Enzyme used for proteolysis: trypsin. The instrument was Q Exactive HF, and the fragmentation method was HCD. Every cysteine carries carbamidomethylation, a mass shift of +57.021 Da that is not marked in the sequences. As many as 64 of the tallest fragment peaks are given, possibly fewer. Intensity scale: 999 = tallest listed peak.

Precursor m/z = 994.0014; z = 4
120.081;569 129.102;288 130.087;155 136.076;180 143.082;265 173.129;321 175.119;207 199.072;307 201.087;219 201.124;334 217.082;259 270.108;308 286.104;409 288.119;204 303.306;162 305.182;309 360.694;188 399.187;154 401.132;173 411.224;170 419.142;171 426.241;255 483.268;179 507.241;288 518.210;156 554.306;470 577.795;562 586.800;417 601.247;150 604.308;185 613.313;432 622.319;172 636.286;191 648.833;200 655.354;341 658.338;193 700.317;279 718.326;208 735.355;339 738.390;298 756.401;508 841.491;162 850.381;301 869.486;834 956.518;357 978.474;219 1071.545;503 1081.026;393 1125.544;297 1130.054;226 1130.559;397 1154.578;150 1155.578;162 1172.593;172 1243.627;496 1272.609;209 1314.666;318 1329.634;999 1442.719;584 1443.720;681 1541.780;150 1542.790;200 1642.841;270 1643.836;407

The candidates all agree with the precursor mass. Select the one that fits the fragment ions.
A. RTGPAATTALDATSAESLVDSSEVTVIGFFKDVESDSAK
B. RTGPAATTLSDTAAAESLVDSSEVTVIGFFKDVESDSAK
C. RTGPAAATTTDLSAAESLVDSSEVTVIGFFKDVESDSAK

The answer is B.

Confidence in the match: very high
Matched peaks:
* 1329.634 = y12
* 869.486 = b9
* 1443.720 = y13 isotope
* 1442.719 = y13
* 120.081 = imm F
* 577.795 = b12-H2O^2
* 756.401 = b8
* 1071.545 = b11
* 1243.627 = b13
* 554.306 = b6
* 613.313 = b13-H2O^2
* 586.800 = b12^2
* 1643.836 = y15 isotope
* 1130.559 = y21^2 isotope
* 956.518 = b10
* 655.354 = b7
* 735.355 = y7
* 201.124 = y2-NH3
* 1314.666 = b14
* 305.182 = y3
* 270.108 = int DTA-H2O
* 199.072 = int DT-H2O
* 850.381 = y8
* 738.390 = b8-H2O
* 1125.544 = y10
* 129.102 = y1-H2O
* 507.241 = y5
* 1642.841 = y15
* 143.082 = int AA
* 217.082 = int DT
* 426.241 = b9-H2O^2
* 1130.054 = y21^2
* 201.087 = int AE
* 978.474 = y9
* 1272.609 = y11
* 718.326 = y7-NH3
* 288.119 = int DTA
* 648.833 = b14-H2O^2
* 1542.790 = y14 isotope
* 636.286 = y6
* 483.268 = b5
* 1172.593 = b12
* 622.319 = b13^2
* 419.142 = int DSSE
* 841.491 = a9
* 1155.578 = b12-H2O isotope
* 130.087 = y1-NH3
* 1154.578 = b12-H2O
* 1541.780 = y14